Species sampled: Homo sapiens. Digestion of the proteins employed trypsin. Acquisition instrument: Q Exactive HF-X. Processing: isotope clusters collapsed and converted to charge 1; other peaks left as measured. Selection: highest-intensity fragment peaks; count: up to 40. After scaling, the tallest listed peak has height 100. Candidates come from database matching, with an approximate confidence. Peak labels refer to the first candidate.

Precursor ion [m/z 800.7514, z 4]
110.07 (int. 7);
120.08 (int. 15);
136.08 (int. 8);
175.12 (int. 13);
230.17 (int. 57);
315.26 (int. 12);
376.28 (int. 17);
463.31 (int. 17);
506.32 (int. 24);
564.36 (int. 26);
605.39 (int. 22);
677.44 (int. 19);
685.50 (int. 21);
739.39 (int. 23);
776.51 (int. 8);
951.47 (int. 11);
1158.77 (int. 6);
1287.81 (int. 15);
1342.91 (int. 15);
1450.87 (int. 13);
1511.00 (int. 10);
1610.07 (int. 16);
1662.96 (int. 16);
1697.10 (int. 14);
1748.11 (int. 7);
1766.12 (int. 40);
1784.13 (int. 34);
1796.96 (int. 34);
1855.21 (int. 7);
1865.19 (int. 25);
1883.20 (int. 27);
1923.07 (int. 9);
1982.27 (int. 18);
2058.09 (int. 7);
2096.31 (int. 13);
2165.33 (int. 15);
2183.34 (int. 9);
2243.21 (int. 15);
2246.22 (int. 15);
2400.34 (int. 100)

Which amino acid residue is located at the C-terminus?
Lysine (K)

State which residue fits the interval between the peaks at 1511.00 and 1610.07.
A residue mass of 99.07, that of valine (V), matches the observed gap of 99.07.

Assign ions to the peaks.
230.17 = tag ion; 376.28 = y1; 463.31 = y2; 564.36 = y3; 677.44 = y4; 776.51 = y5; 1342.91 = b6; 1511.00 = b8; 1610.07 = b9; 1697.10 = b10; 1766.12 = b11-H2O; 1784.13 = b11; 1855.21 = a12; 1865.19 = b12-H2O; 1883.20 = b12; 1982.27 = b13; 2096.31 = b14; 2165.33 = b15-H2O; 2183.34 = b15

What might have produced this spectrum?
(+229.16)-K(+229.16)VAK(+229.16)VEPAVSSVVNSIQVLTSK(+229.16) (0.99)

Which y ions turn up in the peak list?
y1, y2, y3, y4 and y5.

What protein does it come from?
Ribosome-binding protein 1 (RRBP1, Q9P2E9), residues 145 to 166.

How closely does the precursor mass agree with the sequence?
The deviation from the calculated m/z of 800.7504 is +1.2 ppm.

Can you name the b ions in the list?
b6, b8, b9, b10, b11, b12, b13, b14 and b15.